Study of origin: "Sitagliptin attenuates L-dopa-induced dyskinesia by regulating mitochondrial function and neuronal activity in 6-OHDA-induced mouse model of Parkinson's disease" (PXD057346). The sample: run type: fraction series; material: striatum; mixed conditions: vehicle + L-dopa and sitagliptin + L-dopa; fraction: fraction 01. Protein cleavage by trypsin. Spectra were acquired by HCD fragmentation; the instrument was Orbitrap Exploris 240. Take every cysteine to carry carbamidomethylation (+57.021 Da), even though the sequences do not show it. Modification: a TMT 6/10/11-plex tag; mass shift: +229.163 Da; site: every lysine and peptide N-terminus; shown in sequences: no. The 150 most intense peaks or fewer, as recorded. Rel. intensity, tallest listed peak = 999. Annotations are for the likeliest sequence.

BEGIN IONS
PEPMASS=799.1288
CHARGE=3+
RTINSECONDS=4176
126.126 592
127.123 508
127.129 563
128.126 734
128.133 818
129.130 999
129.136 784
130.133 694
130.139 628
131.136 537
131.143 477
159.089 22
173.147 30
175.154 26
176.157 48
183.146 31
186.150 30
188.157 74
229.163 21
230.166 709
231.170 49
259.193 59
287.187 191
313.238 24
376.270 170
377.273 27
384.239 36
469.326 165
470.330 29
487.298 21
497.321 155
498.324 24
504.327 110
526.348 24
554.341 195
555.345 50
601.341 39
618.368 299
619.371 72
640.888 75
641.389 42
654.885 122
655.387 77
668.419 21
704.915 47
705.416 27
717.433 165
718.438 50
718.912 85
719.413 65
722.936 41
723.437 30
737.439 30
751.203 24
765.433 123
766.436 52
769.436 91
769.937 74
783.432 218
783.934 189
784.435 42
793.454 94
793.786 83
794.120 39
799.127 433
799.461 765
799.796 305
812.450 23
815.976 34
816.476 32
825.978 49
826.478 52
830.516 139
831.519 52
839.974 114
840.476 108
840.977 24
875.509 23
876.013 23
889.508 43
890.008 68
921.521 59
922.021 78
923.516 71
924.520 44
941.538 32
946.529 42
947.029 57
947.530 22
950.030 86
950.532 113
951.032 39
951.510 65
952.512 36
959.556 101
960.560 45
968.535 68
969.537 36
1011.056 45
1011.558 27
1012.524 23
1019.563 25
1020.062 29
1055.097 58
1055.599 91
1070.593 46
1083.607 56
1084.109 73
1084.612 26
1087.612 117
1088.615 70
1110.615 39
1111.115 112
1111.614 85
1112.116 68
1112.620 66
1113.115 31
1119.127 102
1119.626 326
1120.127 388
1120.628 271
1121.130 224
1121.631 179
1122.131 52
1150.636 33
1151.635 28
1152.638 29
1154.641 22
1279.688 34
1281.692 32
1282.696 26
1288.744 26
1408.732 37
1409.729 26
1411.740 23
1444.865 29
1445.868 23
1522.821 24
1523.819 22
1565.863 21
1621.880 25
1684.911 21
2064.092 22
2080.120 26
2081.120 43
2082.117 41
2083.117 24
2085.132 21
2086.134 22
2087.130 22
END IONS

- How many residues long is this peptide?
  The peptide is 15 residues long.

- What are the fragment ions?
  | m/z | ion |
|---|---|
| 376.270 | y1 +K |
| 504.327 | y2 +Q |
| 618.368 | y3 +N |
| 717.433 | y4 +V |
| 830.516 | y5 +L |
| 959.556 | y6 +E |
| 1087.612 | y7 +Q |
| 1444.865 | y8 +K |
| 722.936 | y8 2+ |
| 815.976 | y9 2+ +W |
| 921.521 | y11 2+ +PN |
| 950.030 | y12 2+ +G |
| 1055.097 | y14 2+ +PL |
| 287.187 | b1 +G |
| 384.239 | b2 +P |
| 497.321 | b3 +L |
| 554.341 | b4 +G |
| 765.433 | b6 +PN |
| 951.510 | b7 +W |
| 654.885 | b8 2+ +K |
| 718.912 | b9 2+ +Q |
| 1565.863 | b10 +E |
| 783.432 | b10 2+ |
| 839.974 | b11 2+ +L |
| 889.508 | b12 2+ +V |
| 946.529 | b13 2+ +N |
| 487.298 | y2-NH3 |
| 601.341 | y3-NH3 |
| 941.538 | y6-H2O |
| 1070.593 | y7-NH3 |
| 259.193 | a1 |
| 469.326 | a3 |
| 526.348 | a4 |
| 737.439 | a6 |
| 923.516 | a7 |
| 793.454 | parent-NH3 3+ |
| 799.127 | parent 3+ |
| 1012.524 | int PNWKQE |
| 159.089 | imm W |
| 230.166 | tag ion |
| 126.126 | tag reporter |
| 127.123 | tag reporter |
| 127.129 | tag reporter |
| 128.126 | tag reporter |
| 128.133 | tag reporter |
| 129.130 | tag reporter |
| 129.136 | tag reporter |
| 130.133 | tag reporter |
| 130.139 | tag reporter |
| 131.136 | tag reporter |
| 131.143 | tag reporter |
| 231.170 | tag ion 13C |
| 377.273 | y1 13C |
| 470.330 | a3 13C |
| 498.324 | b3 13C |
| 555.345 | b4 13C |
| 619.371 | y3 13C |
| 655.387 | b8 2+ 13C |
| 718.438 | y4 13C |
| 719.413 | b9 2+ 13C |
| 723.437 | y8 2+ 13C |
| 766.436 | b6 13C |
| 783.934 | b10 2+ 13C |
| 784.435 | b10 2+ 13C2 |
| 793.786 | parent-NH3 3+ 13C |
| 794.120 | parent-NH3 3+ 13C2 |
| 799.461 | parent 3+ 13C |
| 799.796 | parent 3+ 13C2 |
| 816.476 | y9 2+ 13C |
| 831.519 | y5 13C |
| 840.476 | b11 2+ 13C |
| 840.977 | b11 2+ 13C2 |
| 890.008 | b12 2+ 13C |
| 922.021 | y11 2+ 13C |
| 924.520 | a7 13C |
| 947.029 | b13 2+ 13C |
| 947.530 | b13 2+ 13C2 |
| 950.532 | y12 2+ 13C |
| 951.032 | y12 2+ 13C2 |
| 952.512 | b7 13C |
| 960.560 | y6 13C |
| 1055.599 | y14 2+ 13C |
| 1088.615 | y7 13C |
| 1445.868 | y8 13C |

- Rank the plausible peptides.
  GPLGPNWKQELVNQK (near certain)

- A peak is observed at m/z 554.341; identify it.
  At m/z 554.341: b4, corresponding to the first 4 residues (GPLG), charge 1+.

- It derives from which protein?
  Phosphatidylinositol transfer protein alpha isoform (Pitpna, P53810), residues 172 to 186.

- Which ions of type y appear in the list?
  y1, y2, y3, y4, y5, y6, y7, y8, y9, y11, y12 and y14.